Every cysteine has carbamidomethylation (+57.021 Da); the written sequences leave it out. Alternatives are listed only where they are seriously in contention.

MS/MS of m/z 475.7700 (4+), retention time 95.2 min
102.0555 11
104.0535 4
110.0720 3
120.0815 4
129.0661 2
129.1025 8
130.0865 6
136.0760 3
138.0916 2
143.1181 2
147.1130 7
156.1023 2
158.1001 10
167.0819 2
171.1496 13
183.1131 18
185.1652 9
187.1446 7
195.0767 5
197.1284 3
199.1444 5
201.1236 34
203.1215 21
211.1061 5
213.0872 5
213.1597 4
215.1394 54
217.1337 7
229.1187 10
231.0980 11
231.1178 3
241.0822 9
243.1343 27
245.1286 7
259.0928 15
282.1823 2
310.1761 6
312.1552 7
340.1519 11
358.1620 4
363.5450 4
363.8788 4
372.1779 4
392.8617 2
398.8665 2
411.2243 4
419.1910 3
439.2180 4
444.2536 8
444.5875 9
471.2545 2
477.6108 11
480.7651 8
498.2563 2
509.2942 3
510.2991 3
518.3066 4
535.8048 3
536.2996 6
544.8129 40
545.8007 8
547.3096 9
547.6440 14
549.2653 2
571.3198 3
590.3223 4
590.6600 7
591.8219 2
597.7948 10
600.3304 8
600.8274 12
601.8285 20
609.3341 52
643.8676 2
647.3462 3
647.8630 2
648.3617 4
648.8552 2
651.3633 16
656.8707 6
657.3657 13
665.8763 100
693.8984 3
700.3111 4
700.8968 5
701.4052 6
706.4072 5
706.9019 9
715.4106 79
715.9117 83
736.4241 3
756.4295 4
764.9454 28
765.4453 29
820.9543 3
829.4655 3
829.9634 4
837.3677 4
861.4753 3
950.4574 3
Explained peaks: 147.1130: y(1) +K | 518.3066: y(4) +RNT | 647.3462: y(5) +E | 861.4753: y(7) +TI | 509.2942: y(8)++ +R | 544.8129: y(9)++ +A | 363.5450: y(9)+++ | 609.3341: y(10)++ +E | 665.8763: y(11)++ +L | 444.2536: y(11)+++ | 715.4106: y(12)++ +V | 764.9454: y(13)++ +V | 510.2991: y(13)+++ | 829.4655: y(14)++ +E | 243.1343: b(2) +IE | 372.1779: b(3) +E | 129.1025: y(1)-H2O | 130.0865: y(1)-NH3 | 535.8048: y(9)-H2O++ | 536.2996: y(9)-NH3++ | 600.3304: y(10)-H2O++ | 656.8707: y(11)-H2O++ | 657.3657: y(11)-NH3++ | 706.4072: y(12)-H2O++ | 706.9019: y(12)-NH3++ | 756.4295: y(13)-NH3++ | 820.9543: y(14)-NH3++ | 215.1394: a(2) | 171.1496: int(VV-CO) | 185.1652: int(VL-CO) | 199.1444: int(VV) | 201.1236: int(EV-CO) | 211.1061: int(EV-H2O) | 213.1597: int(VL) | 229.1187: int(EV) | 231.0980: int(EE-CO) | 241.0822: int(EE-H2O) | 259.0928: int(EE) | 340.1519: int(EEV-H2O) | 358.1620: int(EEV) | 102.0555: imm(E) | 363.8788: y(9)+++ iso1 | 444.5875: y(11)+++ iso1 | 715.9117: y(12)++ iso1 | 765.4453: y(13)++ iso1 | 829.9634: y(14)++ iso1
Hits: {"IEEVVLEARTIERNTK": "99%"}
Modifications: none | Molecular formula: C81H142N24O28 | Calculated mass: 1899.0425 Da | Share of listed intensity explained: 71% | Organism: Homo sapiens | Neutral mass: 1899.051 Da

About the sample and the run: Biological source: Homo sapiens. Sample details: method: Q Exactive, LC-MS/MS. The peptides come from proteins digested with trypsin. Fragmentation used: HCD.